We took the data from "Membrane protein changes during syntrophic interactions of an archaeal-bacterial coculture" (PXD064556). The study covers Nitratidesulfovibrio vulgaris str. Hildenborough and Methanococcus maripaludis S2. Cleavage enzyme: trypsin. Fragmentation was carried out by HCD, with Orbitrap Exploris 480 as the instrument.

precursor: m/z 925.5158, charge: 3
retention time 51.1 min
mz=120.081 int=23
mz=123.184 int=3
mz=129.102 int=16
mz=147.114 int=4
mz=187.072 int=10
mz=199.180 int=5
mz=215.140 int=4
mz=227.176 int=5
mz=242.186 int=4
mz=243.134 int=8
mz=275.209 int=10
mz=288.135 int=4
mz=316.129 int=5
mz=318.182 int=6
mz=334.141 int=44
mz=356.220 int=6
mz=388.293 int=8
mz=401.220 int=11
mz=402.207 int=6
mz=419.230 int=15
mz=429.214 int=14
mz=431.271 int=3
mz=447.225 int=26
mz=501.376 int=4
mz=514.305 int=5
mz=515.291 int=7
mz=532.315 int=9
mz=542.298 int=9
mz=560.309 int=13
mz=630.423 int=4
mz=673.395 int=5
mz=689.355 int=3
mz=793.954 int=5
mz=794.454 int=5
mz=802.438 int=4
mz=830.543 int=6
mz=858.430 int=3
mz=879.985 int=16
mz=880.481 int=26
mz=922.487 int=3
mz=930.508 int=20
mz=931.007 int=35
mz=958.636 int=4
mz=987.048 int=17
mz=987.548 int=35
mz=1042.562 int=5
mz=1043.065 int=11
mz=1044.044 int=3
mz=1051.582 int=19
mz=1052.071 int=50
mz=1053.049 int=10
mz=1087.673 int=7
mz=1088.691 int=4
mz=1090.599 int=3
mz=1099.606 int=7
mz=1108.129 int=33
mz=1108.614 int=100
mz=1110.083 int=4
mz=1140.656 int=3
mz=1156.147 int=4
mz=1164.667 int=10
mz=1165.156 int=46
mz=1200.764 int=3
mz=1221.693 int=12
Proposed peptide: EGFLILELTGDEEQIEKSIEILKK (high)
Molecular formula: C125H208N28O42; Matched intensity: 61%; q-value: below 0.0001; From protein: Ferredoxin (MMP1358, Q6LXJ2); Organism: Methanococcus maripaludis; Stretches of unproven order: E1-G2, G10-D11, E12-Q14, S18-I19
Peak identities: 120.081 immonium F, 129.102 y1-H2O, 147.114 y1, 187.072 b2, 199.180 LI-CO internal, 215.140 LT internal, 227.176 LI internal, 242.186 LK internal, 243.134 LE internal, 275.209 y2, 316.129 b3-H2O, 318.182 GFL internal, 334.141 b3, 356.220 ILE internal, 388.293 y3, 419.230 a4, 429.214 b4-H2O, 431.271 GFLI internal, 447.225 b4, 501.376 y4, 532.315 a5, 542.298 b5-H2O, 560.309 b5, 630.423 y5, 673.395 b6, 793.954 y13 2+, 794.454 y13 2+ M+1, 802.438 b7, 830.543 y7, 879.985 y15 2+, 880.481 y15 2+ M+1, 930.508 y16 2+, 931.007 y16 2+ M+1, 958.636 y8, 987.048 y17 2+, 987.548 y17 2+ M+1, 1042.562 y18-H2O 2+, 1043.065 y18-NH3 2+, 1051.582 y18 2+, 1087.673 y9, 1099.606 y19-NH3 2+, 1156.147 y20-NH3 2+, 1164.667 y20 2+, 1200.764 y10